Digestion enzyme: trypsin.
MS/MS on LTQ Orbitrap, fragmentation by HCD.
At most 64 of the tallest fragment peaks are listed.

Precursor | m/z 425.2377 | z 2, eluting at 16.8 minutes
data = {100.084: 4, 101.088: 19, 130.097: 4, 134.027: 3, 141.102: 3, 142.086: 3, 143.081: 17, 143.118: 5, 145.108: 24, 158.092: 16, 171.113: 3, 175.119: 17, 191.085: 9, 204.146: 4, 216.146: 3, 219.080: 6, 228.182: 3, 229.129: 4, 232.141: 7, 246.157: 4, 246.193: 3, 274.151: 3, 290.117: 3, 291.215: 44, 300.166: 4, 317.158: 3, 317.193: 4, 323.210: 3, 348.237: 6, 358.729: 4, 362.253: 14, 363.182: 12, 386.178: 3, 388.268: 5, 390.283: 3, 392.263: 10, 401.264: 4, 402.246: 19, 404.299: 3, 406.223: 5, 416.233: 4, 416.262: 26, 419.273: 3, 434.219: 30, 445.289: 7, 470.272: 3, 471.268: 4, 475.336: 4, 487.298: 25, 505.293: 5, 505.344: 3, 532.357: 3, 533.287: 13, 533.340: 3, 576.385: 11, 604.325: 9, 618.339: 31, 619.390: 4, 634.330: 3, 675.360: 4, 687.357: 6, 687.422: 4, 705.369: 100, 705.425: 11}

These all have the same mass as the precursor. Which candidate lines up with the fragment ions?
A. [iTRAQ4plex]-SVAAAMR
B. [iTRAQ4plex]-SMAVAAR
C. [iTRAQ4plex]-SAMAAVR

Chosen: B ([iTRAQ4plex]-SMAVAAR). Match counts for b and y ions: 5 for A, 12 for B and 7 for C.

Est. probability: 99%
Assigned peaks:
- 145.108: intact tag
- 158.092: y1-NH3
- 175.119: y1
- 204.146: a1
- 229.129: y2-NH3
- 232.141: b1
- 246.157: y2
- 300.166: y3-NH3
- 317.193: y3
- 363.182: b2
- 406.223: a3
- 416.233: p-H2O^2
- 416.262: y4
- 434.219: b3
- 470.272: y5-NH3
- 487.298: y5
- 505.293: a4
- 533.287: b4
- 604.325: b5
- 618.339: y6
- 675.360: b6